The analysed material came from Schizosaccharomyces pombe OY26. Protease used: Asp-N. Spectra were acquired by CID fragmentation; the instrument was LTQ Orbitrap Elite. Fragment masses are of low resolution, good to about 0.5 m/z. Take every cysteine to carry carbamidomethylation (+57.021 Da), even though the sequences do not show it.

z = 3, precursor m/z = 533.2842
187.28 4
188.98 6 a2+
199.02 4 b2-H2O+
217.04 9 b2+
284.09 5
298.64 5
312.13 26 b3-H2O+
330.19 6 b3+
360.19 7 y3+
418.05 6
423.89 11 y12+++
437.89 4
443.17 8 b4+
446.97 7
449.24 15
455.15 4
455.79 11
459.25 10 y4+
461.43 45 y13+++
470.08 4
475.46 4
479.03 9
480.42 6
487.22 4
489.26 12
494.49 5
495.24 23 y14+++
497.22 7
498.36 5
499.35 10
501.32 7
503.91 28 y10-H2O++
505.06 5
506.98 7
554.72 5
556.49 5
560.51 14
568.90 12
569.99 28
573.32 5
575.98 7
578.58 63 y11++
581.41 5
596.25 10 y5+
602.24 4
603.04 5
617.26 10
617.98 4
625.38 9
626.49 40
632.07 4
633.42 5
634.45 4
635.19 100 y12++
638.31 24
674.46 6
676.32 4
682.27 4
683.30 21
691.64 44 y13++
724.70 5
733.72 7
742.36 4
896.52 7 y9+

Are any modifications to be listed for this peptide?
No modifications to list.

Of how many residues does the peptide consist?
Its length is 15 residues.

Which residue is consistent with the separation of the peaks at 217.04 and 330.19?
Spacing 113.15 -> leucine or isoleucine (L/I), residue mass 113.08.

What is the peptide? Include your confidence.
DTIIMKGAGDHVKVN [0.99]

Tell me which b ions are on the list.
b2, b3 and b4.